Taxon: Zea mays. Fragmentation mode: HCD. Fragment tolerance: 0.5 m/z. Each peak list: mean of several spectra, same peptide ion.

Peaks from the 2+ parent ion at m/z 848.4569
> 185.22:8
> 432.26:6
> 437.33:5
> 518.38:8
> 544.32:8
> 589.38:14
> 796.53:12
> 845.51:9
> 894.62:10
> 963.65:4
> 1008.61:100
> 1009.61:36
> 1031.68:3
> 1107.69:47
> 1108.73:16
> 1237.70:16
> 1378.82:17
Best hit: FAVAAEVGGVGSTLVYR
Confidence: probable
Monoisotopic mass: 1694.8992 Da | Bonds covered: 5 of 16 | Order taken from the database: F1-V3, A4-E6, V10-L14, V15-R17
Identified fragments:
> 185.22:8 (unassigned)
> 432.26:6 (a5)
> 437.33:5 (y3)
> 518.38:8 (unassigned)
> 544.32:8 (unassigned)
> 589.38:14 (b6)
> 796.53:12 (unassigned)
> 845.51:9 (unassigned)
> 894.62:10 (y8)
> 963.65:4 (unassigned)
> 1008.61:100 (y10)
> 1009.61:36 (y10 isotope)
> 1031.68:3 (unassigned)
> 1107.69:47 (y11)
> 1108.73:16 (y11 isotope)
> 1237.70:16 (unassigned)
> 1378.82:17 (y14)